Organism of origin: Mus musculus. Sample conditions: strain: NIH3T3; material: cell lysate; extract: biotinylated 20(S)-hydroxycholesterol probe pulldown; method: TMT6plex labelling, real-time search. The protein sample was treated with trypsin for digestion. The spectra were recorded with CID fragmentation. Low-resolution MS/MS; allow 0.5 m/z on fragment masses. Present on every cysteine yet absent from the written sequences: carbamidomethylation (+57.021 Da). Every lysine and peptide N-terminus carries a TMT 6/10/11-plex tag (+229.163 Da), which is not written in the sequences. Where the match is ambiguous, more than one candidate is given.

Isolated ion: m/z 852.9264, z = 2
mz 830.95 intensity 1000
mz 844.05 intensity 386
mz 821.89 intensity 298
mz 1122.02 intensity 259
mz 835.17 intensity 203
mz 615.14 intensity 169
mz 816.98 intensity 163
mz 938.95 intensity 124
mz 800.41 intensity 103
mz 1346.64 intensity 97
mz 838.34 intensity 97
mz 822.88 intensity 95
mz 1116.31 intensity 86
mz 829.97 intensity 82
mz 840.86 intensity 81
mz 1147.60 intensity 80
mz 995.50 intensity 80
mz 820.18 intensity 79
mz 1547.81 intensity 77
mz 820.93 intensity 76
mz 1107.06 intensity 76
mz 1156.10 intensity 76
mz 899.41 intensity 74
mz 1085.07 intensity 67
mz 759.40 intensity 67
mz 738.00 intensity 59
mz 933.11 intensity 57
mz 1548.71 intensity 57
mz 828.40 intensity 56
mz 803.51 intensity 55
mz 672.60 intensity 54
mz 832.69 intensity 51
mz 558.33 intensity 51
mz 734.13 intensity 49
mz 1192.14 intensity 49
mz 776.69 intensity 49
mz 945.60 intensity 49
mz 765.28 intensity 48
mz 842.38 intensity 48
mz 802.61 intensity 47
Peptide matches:
- EAQNSHVYWWR | 0.90
Elemental formula: C76[13C]4H110N21[15N]O20
Explained intensity: 16%
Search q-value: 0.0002
Precursor neutral mass: 1703.838 Da
Residues the ladder does not order: A2-Q3, N4-S5, H6-V7, Y8-R11
Ion assignments:
mz 830.95 intensity 1000 (?)
mz 844.05 intensity 386 (p-H2O^2)
mz 821.89 intensity 298 (?)
mz 1122.02 intensity 259 (?)
mz 835.17 intensity 203 (?)
mz 615.14 intensity 169 (?)
mz 816.98 intensity 163 (?)
mz 938.95 intensity 124 (?)
mz 800.41 intensity 103 (?)
mz 1346.64 intensity 97 (y10)
mz 838.34 intensity 97 (?)
mz 822.88 intensity 95 (?)
mz 1116.31 intensity 86 (?)
mz 829.97 intensity 82 (?)
mz 840.86 intensity 81 (?)
mz 1147.60 intensity 80 (y8)
mz 995.50 intensity 80 (b7)
mz 820.18 intensity 79 (?)
mz 1547.81 intensity 77 (?)
mz 820.93 intensity 76 (?)
mz 1107.06 intensity 76 (?)
mz 1156.10 intensity 76 (?)
mz 899.41 intensity 74 (?)
mz 1085.07 intensity 67 (?)
mz 759.40 intensity 67 (b5)
mz 738.00 intensity 59 (?)
mz 933.11 intensity 57 (?)
mz 1548.71 intensity 57 (?)
mz 828.40 intensity 56 (?)
mz 803.51 intensity 55 (?)
mz 672.60 intensity 54 (?)
mz 832.69 intensity 51 (?)
mz 558.33 intensity 51 (b3)
mz 734.13 intensity 49 (?)
mz 1192.14 intensity 49 (?)
mz 776.69 intensity 49 (?)
mz 945.60 intensity 49 (?)
mz 765.28 intensity 48 (?)
mz 842.38 intensity 48 (?)
mz 802.61 intensity 47 (?)